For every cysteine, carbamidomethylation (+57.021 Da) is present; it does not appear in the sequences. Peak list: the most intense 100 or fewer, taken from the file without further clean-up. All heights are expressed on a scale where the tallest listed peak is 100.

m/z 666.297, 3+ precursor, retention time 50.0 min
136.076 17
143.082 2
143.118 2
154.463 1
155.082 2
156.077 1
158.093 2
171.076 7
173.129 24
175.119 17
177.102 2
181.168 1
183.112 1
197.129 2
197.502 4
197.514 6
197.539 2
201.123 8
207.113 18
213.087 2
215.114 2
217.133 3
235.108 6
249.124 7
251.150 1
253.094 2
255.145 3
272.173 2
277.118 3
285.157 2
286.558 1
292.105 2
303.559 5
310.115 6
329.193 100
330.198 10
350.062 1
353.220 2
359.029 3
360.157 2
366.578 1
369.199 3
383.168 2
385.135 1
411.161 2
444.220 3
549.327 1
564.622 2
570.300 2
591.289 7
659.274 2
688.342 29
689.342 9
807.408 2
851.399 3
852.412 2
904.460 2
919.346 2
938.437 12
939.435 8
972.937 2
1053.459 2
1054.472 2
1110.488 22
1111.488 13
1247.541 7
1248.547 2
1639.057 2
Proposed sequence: ISFETGDHGDSYPFDGPR, confident, 99%
Modified residues: none
Calculated mass: 1995.8599 Da
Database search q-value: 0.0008
From protein: Matrix metallopeptidase 20 (MMP20, F7BFH0)
Observed mass: 1995.869 Da
Termini: one end was not made by the enzyme
Stretches of unproven order: I1-S2, F3-D7
Labelled peaks: 175.12 = y(1) | 272.17 = y(2) | 329.19 = y(3) | 444.22 = y(4) | 591.29 = y(5) | 688.34 = y(6) | 851.40 = y(7) | 938.44 = y(8) | 1053.46 = y(9) | 1110.49 = y(10) | 1247.54 = y(11) | 201.12 = b(2) | 158.09 = y(1)-NH3 | 255.15 = y(2)-NH3 | 183.11 = b(2)-H2O | 173.13 = a(2) | 155.08 = internal-GP | 207.11 = internal-SF-CO | 235.11 = internal-SF | 249.12 = internal-FE-CO | 253.09 = internal-DH | 277.12 = internal-FE | 310.12 = internal-GDH | 360.16 = internal-PFD | 411.16 = internal-TGDH | 136.08 = imm(Y) | 330.20 = y(3) iso1 | 689.34 = y(6) iso1 | 939.44 = y(8) iso1 | 1054.47 = y(9) iso1 | 1111.49 = y(10) iso1 | 1248.55 = y(11) iso1

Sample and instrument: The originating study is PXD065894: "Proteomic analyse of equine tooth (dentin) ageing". Sample origin: Equus caballus. Conditions of this sample: material: dentin. Proteins were subjected to digestion with trypsin. Analysis was carried out on Q Exactive HF.